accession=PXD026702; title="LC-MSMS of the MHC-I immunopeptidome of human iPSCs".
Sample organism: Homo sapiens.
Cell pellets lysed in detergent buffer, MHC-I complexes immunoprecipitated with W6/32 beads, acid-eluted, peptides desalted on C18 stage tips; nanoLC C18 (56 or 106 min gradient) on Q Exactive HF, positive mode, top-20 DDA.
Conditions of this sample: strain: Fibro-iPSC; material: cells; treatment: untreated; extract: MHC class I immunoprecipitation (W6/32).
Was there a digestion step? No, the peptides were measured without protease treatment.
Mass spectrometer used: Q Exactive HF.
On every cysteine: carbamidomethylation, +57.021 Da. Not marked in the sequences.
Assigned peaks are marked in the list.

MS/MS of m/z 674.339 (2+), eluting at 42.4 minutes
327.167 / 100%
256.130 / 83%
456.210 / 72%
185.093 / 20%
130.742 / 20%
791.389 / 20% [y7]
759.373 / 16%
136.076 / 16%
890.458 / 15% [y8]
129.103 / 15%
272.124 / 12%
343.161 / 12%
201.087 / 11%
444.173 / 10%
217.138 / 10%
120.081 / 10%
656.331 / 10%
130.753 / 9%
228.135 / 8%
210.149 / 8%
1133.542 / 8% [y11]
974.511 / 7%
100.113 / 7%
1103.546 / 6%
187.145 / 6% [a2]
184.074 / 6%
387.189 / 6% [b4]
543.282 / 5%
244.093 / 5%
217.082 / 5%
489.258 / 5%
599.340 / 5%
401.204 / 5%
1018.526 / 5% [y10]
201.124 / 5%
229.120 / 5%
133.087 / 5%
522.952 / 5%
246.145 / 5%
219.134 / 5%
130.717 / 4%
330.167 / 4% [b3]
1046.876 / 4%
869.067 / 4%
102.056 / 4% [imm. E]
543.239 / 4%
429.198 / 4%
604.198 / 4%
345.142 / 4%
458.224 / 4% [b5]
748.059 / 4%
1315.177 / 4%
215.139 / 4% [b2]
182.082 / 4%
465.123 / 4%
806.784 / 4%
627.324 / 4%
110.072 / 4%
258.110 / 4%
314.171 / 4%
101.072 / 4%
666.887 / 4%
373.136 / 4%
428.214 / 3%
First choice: LTDGAVTDVEATR
Estimated confidence: 90%
Modifications: none
Elemental formula: C55H94N16O23
Calculated mass: 1346.6678 Da
Intensity explained: 11%
Protein: Copine-1 (CPNE1, Q99829)
Residues: 420-432
Taxon: Homo sapiens
Neutral mass: 1346.663 Da